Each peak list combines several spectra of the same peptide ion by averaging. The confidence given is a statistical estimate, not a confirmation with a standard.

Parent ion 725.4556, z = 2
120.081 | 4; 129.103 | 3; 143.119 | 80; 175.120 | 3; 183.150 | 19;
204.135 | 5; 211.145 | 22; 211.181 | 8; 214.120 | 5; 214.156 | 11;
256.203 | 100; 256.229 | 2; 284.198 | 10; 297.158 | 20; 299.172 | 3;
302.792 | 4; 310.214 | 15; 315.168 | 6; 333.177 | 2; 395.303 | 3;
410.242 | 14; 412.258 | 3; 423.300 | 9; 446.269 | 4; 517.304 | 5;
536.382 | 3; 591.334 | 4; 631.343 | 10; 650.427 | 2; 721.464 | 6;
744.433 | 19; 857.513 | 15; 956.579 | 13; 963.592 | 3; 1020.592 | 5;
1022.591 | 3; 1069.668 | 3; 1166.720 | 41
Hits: {"(+57.02)-LIPLVILNALEGK": 0.99}
Modifications: carbamidomethylation on the N-terminus
Cleavages seen: 10 of 12
Protein match: dTDP-glucose 4,6-dehydratase 1 (rfbB, P37759)
Residues whose order the peaks leave open: L1-I2, G12-K13
Explained peaks: a2+ (256.203); a1+ (143.119); y11+ (1166.720); internal-IP (211.145); y7+ (744.433); internal-IP-CO (183.150); internal-PLV (310.214); y8+ (857.513); y9+ (956.579); y6+ (631.343); b2+ (284.198); internal-IPLV (423.300); y3-H2O+ (315.168); y5+ (517.304); y2+ (204.135); y4+ (446.269); internal-ILNA (412.258); y10+ (1069.668); y1-H2O+ (129.103); internal-PLVIL (536.382); internal-LNA (299.172); y3+ (333.177); internal-PLVILN (650.427)

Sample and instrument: The sample comes from Escherichia coli. MS/MS fragmentation: HCD.